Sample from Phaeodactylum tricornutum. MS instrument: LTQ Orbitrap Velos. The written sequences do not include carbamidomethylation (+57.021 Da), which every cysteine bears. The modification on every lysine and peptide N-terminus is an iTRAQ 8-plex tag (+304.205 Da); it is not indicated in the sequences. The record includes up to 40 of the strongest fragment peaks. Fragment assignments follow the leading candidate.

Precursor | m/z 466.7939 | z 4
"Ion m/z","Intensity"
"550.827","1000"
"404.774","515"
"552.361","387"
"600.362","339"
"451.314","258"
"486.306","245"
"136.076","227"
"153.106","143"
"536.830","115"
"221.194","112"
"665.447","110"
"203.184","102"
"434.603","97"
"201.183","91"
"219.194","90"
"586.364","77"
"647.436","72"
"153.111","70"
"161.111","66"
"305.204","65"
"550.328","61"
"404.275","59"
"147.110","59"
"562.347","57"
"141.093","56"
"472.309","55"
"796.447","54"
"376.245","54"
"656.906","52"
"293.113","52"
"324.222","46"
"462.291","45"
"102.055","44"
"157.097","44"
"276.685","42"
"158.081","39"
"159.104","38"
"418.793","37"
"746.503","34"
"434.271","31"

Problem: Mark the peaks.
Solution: y1 = 451.314 | y2 = 552.361 | y2²⁺ = 276.685 | y3 = 665.447 | b1 = 376.245 | b2²⁺ = 404.774 | b3²⁺ = 486.306 | b4²⁺ = 550.827 | b5²⁺ = 600.362 | b6²⁺ = 656.906 | y3-H2O = 647.436 | y3-H2O²⁺ = 324.222 | y4-H2O = 746.503 | p-H2O⁴⁺ = 462.291 | internal YE = 293.113 | imm. E = 102.055 | imm. Y = 136.076

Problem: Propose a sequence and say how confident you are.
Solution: AKYEVLTK [99%]